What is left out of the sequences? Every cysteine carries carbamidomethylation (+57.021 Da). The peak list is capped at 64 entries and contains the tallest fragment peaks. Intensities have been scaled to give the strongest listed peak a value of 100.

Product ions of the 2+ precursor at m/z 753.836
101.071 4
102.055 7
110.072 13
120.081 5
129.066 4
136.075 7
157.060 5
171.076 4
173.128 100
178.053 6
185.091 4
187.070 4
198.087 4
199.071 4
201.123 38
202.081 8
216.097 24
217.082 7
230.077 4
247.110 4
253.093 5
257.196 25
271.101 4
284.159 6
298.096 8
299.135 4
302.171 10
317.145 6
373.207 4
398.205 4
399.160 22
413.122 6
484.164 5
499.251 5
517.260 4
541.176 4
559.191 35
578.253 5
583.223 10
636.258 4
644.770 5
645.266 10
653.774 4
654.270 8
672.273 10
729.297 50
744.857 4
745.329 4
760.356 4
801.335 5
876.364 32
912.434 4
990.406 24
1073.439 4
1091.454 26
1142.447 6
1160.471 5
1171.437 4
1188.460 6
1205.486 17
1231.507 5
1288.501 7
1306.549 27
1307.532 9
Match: SITNTNFGICHDAG
Estimated probability: 99%
Modifications: only the fixed ones
Molecular formula: C62H95N19O23S
Theoretical neutral mass: 1505.6569 Da
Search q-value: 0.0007
Neutral mass: 1505.657 Da
Ion assignments: 173.128: a2 | 729.297: y7 | 201.123: b2 | 559.191: y5 | 876.364: y8 | 1306.549: y12 | 1091.454: y10 | 216.097: int. TN | 990.406: y9 | 399.160: y4 | 1205.486: y11 | 110.072: imm H | 302.171: b3 | 672.273: y6 | 645.266: y12-NH3 2+ | 654.270: y6-H2O | 298.096: int. CH | 1188.460: y11-NH3 | 317.145: int. TNT | 284.159: b3-H2O | 413.122: int. CHD | 644.770: y12-H2O 2+ | 120.081: imm F | 253.093: int. HD | 499.251: b5-H2O | 760.356: b7-H2O | 198.087: int. TN-H2O | 1073.439: y10-H2O | 398.205: b4-H2O | 299.135: int. TNT-H2O | 187.070: int. DA | 517.260: b5 | 653.774: y12 2+ | 541.176: y5-H2O | 129.066: y2-H2O

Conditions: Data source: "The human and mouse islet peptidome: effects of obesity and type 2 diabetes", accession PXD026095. Species in the dataset: Homo sapiens and Mus musculus. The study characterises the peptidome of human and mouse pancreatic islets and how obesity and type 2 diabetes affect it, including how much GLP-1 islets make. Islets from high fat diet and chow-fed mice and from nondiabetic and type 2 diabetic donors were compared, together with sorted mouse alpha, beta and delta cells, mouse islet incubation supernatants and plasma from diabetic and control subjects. Digestion: none; peptides measured without protease treatment. These spectra were measured on Q Exactive.